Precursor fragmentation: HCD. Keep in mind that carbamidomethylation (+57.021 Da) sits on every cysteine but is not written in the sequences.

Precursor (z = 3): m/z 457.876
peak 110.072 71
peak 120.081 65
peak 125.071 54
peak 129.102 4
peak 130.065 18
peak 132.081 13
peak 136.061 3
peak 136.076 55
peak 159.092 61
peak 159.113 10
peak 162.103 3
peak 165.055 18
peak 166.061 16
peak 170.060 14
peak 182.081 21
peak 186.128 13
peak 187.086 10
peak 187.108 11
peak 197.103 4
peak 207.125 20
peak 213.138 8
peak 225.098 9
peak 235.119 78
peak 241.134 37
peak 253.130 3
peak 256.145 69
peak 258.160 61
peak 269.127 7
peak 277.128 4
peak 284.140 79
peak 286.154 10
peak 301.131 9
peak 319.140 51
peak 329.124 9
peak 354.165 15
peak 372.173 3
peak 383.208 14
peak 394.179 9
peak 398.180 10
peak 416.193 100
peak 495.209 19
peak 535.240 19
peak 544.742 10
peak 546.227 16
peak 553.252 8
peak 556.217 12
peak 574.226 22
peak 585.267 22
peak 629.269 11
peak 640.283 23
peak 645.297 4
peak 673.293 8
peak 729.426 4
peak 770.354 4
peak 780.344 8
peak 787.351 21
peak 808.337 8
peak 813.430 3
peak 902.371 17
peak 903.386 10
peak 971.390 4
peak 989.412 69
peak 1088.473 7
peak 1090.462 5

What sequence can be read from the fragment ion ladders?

The precursor appears at m/z 457.876 with charge 3+; its neutral mass is 1370.606 Da.

Reading from the C-terminal end, the y series starts at water plus a proton (19.018):
y1 182.081: +163.063 = Y
y2 319.140: +137.059 = H
y3 416.193: +97.053 = P
y4 553.252: +137.059 = H
y5 640.283: +87.031 = S
y6 787.351: +147.068 = F
y7 902.371: +115.020 = D
y8 989.412: +87.041 = S
y9 1088.473: +99.061 = V
Taking the last y ion from MH+ leaves 283.14 = maybe P + W; order not shown

b series, N-terminal end first, starting from the mass of a proton (1.007):
b2 284.140: +283.133 = maybe P + W; order not shown
b3 383.208: +99.068 = V
b5 585.267: +202.059 = maybe A + M, or D + S; order not shown

That gives {283.133}VSDFSHPHY; these steps do not settle the rest.

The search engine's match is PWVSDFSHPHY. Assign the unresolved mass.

The gap of 283.133 is PW, calculated 283.132.
Whole peptide: calculated 1370.604 Da, measured 1370.606.

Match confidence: 99%
Fragment annotation:
- y3+, 416.19
- b2+, 284.14
- internal HP, 235.12
- imm(H), 110.07
- y8+, 989.41
- a2+, 256.15
- imm(F), 120.08
- imm(W), 159.09
- internal WV-CO, 258.16
- imm(Y), 136.08
- y2+, 319.14
- y5+, 640.28
- b5+, 585.27
- y1+, 182.08
- y6+, 787.35
- internal HP-CO, 207.13
- y8++, 495.21
- y4-H2O+, 535.24
- y7+, 902.37
- b3+, 383.21
- internal VS, 187.11
- internal WV, 286.15
- internal VS-CO, 159.11
- y9++, 544.74
- y3-H2O+, 398.18
- internal SH, 225.10
- y6++, 394.18
- y2-H2O+, 301.13
- y4+, 553.25
- y9+, 1088.47
- internal SH-CO, 197.10
- y4++, 277.13